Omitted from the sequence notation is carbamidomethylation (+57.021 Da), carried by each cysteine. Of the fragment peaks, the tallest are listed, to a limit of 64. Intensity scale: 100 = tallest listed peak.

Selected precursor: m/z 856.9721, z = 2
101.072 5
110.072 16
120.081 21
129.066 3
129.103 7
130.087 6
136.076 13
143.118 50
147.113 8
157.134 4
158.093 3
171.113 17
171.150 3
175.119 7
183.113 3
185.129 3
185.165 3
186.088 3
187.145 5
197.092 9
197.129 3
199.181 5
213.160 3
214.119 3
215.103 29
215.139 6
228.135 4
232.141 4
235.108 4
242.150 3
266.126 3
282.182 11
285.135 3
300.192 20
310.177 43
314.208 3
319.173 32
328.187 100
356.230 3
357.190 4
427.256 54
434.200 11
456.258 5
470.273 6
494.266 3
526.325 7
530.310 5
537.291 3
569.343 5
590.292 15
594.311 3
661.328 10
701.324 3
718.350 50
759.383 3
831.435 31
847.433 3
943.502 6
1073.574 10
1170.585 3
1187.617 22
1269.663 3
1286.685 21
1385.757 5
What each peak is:
  175.119 y1
  232.141 y2
  319.173 y3
  434.200 y4
  590.292 y6
  661.328 y7
  718.350 y8
  831.435 y9
  1073.574 y10
  537.291 y10^2+
  1187.617 y11
  594.311 y11^2+
  1286.685 y12
  1385.757 y13
  215.103 b2
  328.187 b3
  427.256 b4
  526.325 b5
  158.093 y1-NH3
  701.324 y8-NH3
  1170.585 y11-NH3
  1269.663 y12-NH3
  197.092 b2-H2O
  310.177 b3-H2O
  300.192 a3
  101.072 internal GA-CO
  129.066 internal GA
  143.118 internal LG-CO
  171.113 internal LG
  185.165 internal LV-CO
  186.088 internal GAG
  187.145 internal TL-CO
  197.129 internal TL-H2O
  213.160 internal LV
  214.119 internal VN
  215.139 internal TL
  228.135 internal AGV
  242.150 internal LGA
  314.208 internal TLV
  356.230 internal K(+114.04)L
  357.190 internal NK(+114.04)
  456.258 internal VNK(+114.04)
  470.273 internal NK(+114.04)L
  569.343 internal VNK(+114.04)L
Rank 1: (+42.01)-ATLVVNK(+114.04)LGAGVDSGR - almost certain, 99%
PTMs: acetylation on the N-terminus and a diglycine remnant of ubiquitin on K7
Chemical formula: C72H125N23O25
Calculated mass: 1711.9217 Da
Precursor mass error: +4.6 ppm
Share of listed intensity explained: 83%
Protein's organism: Homo sapiens
Precursor neutral mass: 1711.930 Da
Order not fixed by the main ion series: A1-T2, G11-V12

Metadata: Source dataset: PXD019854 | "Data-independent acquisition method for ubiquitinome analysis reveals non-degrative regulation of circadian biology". The sample analysed here came from Homo sapiens. Digestion enzyme: trypsin. MS2 spectra: HCD, acquired on Q Exactive.